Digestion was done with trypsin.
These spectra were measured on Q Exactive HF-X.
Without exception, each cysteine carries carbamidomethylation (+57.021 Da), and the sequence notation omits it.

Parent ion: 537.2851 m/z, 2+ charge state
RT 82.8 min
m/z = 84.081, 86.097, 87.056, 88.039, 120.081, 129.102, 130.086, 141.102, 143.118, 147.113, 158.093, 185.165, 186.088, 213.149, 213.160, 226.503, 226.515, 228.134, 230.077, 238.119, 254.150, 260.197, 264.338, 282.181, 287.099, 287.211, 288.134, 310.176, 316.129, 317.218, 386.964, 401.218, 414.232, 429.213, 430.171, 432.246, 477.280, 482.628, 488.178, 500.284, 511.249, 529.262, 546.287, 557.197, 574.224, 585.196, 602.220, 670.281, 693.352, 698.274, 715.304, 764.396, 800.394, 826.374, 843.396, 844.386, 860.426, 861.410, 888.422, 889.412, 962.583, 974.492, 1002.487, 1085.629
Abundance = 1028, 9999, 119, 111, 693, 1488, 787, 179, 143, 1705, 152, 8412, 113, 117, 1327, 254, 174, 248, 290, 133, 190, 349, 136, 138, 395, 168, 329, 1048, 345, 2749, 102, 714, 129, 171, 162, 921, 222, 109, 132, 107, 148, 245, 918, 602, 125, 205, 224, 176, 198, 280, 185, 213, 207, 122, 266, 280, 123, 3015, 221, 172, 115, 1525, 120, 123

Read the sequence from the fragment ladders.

The neutral mass is 1072.556 Da for the 2+ precursor at m/z 537.2851.

y ions in order from the C-terminus, measured from water plus a proton (19.018):
y1 147.113: +128.095 = K
y2 260.197: +113.084 = L/I
y3 317.218: +57.021 = G
y4 432.246: +115.028 = D
y5 546.287: +114.041 = N
y6 693.352: +147.065 = F
y7 764.396: +71.044 = A
y8 861.410: +97.014 = N(-17.03)
y9 974.492: +113.082 = L/I
Intact peptide (MH+) less the final y ion: 99.07 = V

b fragments, read from the N-terminus, starting with one proton (1.007):
b2 213.160: +212.153 = possibly L/I + V (order not shown)
b3 310.176: +97.016 = N(-17.03)

The peptide matched here is VIN[Ammonia-loss]AFNDGLK; its mass is calculated as 1072.555 Da. Telling L from I takes more than these masses.

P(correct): 90%
Matched peaks: 84.08 is imm K-NH3, 86.10 is imm L/I, 87.06 is imm N, 88.04 is imm D, 120.08 is imm F, 129.10 is y(1)-H2O, 130.09 is y(1)-NH3, 147.11 is y(1), 185.17 is a(2), 213.16 is b(2), 230.08 is internal ND, 260.20 is y(2), 282.18 is a(3), 287.10 is internal NDG, 310.18 is b(3), 316.13 is internal N[Ammonia-loss]AF, 317.22 is y(3), 414.23 is y(4)-H2O, 429.21 is internal IN[Ammonia-loss]AF, 430.17 is internal N[Ammonia-loss]AFN, 432.25 is y(4), 529.26 is y(5)-NH3, 546.29 is y(5), 693.35 is y(6), 764.40 is y(7), 843.40 is y(8)-H2O, 844.39 is y(8)-NH3, 861.41 is y(8), 974.49 is y(9)